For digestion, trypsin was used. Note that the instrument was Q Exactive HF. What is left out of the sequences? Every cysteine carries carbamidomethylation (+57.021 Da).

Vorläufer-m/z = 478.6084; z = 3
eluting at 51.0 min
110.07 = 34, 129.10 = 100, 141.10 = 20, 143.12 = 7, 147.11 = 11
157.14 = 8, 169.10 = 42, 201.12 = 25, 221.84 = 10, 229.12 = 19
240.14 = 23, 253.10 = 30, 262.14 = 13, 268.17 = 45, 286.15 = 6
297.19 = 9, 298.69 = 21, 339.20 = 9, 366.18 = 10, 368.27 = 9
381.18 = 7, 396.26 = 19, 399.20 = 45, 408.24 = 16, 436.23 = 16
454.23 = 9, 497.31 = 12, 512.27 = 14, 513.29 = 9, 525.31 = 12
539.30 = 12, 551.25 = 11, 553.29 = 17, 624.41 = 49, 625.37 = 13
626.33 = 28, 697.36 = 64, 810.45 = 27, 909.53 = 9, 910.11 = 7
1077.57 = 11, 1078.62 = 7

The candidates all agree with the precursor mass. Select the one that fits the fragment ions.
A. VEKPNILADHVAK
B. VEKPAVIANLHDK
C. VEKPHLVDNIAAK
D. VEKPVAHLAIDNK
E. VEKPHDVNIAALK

Result: B, VEKPAVIANLHDK.

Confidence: confident, 99%
Assignments: y1-H2O at 129.10 | y6 at 697.36 | internal PAV at 268.17 | y3 at 399.20 | H immonium at 110.07 | y5 at 626.33 | y7 at 810.45 | a2 at 201.12 | internal KPAV at 396.26 | b2 at 229.12 | internal ANLH at 436.23 | y4 at 512.27 | y2 at 262.14 | b5 at 525.31 | a5 at 497.31 | y10^2 at 539.30 | y1 at 147.11 | internal LHD at 366.18 | y8 at 909.53 | internal KPA at 297.19 | b3-H2O at 339.20